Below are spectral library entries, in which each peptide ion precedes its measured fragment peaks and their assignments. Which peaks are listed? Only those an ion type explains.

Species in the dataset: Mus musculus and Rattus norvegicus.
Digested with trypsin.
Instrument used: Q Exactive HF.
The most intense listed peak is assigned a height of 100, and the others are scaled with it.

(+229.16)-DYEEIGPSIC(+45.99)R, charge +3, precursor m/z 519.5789
(136.07 57) immonium Y | (155.08 12) internal-GP | (157.10 6) internal-PS-CO |
(158.09 7) y1-NH3 | (167.08 7) internal-PS-H2O | (175.12 17) y1 |
(185.09 9) internal-PS | (224.10 7) internal-GPS-H2O | (230.17 47) intact tag |
(242.11 8) internal-GPS | (307.09 10) y2-NH3 | (311.14 17) y5++ |
(324.11 9) y2 | (345.19 62) b1 | (437.20 8) y3 |
(480.26 23) a2 | (508.26 38) b2 | (524.23 39) y4 |
(609.30 25) a3 | (621.28 40) y5 | (637.30 59) b3 |
(660.29 4) y6-H2O | (661.28 4) y6-NH3 | (678.30 63) y6 |
(738.35 24) a4 | (766.34 100) b4 | (791.38 6) y7 |
(851.43 4) a5 | (879.42 7) b5 | (936.45 7) b6
How sure: confident